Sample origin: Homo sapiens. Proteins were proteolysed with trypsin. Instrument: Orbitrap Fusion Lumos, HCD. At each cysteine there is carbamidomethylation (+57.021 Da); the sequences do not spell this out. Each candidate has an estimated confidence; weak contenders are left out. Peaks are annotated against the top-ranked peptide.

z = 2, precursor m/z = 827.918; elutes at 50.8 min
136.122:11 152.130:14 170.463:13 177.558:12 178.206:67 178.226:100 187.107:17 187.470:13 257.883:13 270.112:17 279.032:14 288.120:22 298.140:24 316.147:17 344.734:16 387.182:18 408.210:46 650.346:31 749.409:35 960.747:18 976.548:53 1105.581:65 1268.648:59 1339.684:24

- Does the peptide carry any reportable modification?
  Yep: a diglycine remnant of ubiquitin on K10.

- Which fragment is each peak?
  187.11 b2
288.12 internal SEA
298.14 b3-H2O
316.15 b3
387.18 b4
408.21 y4
650.35 y5
749.41 y6
976.55 y8
1105.58 y9
1268.65 y10
1339.68 y11

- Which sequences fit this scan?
  - VSEAYENLVK[+114.0429]SSSK	99%

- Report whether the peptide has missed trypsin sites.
  It has none.